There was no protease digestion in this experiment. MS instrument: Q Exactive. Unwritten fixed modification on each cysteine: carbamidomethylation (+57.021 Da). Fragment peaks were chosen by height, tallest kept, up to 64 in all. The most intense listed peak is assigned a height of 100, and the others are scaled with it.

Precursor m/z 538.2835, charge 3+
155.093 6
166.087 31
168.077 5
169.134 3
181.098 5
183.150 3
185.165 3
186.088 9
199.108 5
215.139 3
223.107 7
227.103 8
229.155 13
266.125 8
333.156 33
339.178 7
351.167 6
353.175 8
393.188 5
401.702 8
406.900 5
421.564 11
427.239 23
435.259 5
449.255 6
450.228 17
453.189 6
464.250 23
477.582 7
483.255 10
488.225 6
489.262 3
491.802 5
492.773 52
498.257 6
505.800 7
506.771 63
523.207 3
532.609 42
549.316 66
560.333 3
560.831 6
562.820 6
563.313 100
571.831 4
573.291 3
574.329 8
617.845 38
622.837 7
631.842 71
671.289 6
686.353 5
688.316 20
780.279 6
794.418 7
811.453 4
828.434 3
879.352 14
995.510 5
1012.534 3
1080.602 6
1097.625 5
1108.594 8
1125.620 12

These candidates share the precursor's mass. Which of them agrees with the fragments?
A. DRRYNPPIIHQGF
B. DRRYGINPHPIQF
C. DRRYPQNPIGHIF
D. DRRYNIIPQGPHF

Candidate A, DRRYNPPIIHQGF. Looking at matched b and y ions, we get 13 for A, 2 for B, 1 for C and 2 for D.

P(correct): 99%
Fragment matches:
166.087  y1
186.088  internal QG
223.107  y2
266.125  internal HQ
333.156  y3-H2O
351.167  y3
353.175  b5++
393.188  b6-NH3++
401.702  b6++
450.228  b7++
488.225  y4
498.257  b8-NH3++
506.771  b8++
532.609  precursor-NH3+++
563.313  b9++
573.291  b4-H2O
622.837  b10-H2O++
631.842  b10++
688.316  b5-NH3
794.418  y7-NH3
811.453  y7
995.510  b8-NH3
1012.534  b8
1097.625  a9
1108.594  b9-NH3
1125.620  b9